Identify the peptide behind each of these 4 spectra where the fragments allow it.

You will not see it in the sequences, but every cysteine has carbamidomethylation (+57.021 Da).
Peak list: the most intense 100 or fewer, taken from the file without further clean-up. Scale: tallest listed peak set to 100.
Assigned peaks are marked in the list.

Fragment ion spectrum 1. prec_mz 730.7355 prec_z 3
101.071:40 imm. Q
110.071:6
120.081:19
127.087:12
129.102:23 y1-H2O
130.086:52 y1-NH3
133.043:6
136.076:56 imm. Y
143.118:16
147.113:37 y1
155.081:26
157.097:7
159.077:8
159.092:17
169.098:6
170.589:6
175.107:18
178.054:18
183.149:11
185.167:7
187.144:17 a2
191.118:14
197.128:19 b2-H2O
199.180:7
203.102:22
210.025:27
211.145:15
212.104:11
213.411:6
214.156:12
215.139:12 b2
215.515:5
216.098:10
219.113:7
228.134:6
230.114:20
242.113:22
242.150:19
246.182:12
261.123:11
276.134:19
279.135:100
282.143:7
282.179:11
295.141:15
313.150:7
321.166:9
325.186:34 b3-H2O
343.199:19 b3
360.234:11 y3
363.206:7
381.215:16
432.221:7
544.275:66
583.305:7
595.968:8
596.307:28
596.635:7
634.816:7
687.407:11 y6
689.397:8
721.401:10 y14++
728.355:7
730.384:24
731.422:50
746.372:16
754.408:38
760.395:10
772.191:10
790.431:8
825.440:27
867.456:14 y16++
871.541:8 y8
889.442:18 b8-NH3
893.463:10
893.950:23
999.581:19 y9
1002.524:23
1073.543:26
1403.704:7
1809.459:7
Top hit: ITQIYEGTNGIQALDLVGRK via the M+1 peak (strong, 90%)
PTMs: none

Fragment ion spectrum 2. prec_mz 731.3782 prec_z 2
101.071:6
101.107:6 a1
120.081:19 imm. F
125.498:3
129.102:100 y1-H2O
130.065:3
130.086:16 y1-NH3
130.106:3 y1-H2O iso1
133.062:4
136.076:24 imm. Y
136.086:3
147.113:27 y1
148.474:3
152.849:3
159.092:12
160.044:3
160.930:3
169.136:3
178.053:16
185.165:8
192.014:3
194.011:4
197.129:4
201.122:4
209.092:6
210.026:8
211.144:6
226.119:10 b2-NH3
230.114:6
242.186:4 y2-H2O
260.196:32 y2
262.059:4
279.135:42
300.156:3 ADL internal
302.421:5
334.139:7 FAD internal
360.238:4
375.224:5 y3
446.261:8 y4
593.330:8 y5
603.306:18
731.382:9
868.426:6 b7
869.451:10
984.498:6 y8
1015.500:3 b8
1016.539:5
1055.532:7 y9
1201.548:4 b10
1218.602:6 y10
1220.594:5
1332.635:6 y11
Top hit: KNYADYLFADLK via the M+1 peak (very strong, 99%)
PTMs: none

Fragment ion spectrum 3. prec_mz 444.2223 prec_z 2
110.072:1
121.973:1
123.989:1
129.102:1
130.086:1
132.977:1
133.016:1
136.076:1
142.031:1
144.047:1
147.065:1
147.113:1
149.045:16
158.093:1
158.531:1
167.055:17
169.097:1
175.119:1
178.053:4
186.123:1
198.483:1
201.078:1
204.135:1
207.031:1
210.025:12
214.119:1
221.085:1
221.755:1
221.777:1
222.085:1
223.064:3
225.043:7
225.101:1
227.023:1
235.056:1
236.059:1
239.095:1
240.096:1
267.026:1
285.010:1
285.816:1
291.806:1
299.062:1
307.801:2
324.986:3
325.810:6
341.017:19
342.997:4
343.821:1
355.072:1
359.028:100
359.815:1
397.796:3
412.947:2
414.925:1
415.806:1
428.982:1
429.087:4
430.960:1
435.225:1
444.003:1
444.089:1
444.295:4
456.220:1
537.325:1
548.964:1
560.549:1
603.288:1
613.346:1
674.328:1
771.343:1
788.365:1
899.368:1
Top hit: no peptide assigned

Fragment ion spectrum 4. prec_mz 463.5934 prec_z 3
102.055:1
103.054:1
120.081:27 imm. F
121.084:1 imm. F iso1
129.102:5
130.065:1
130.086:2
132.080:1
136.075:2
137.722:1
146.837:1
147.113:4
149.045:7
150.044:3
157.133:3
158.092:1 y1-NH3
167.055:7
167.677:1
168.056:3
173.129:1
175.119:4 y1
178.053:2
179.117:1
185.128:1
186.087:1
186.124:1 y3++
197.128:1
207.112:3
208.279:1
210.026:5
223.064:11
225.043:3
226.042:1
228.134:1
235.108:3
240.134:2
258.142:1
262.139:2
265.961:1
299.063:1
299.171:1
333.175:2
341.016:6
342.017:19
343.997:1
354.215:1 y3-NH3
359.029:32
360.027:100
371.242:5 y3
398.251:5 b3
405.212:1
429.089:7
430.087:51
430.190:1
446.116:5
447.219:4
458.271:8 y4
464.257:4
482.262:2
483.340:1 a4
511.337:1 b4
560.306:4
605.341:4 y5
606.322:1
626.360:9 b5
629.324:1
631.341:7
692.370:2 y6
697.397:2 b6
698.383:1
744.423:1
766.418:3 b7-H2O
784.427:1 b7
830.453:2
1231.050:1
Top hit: RLQLDASFSPVR (very strong, 98%)
PTMs: none
Peptide ends: one end was not made by the enzyme

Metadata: Protein cleavage by trypsin. Instrument for these spectra: Orbitrap Fusion. Where isotope peaks gave a fragment's charge, it was converted to its singly charged m/z.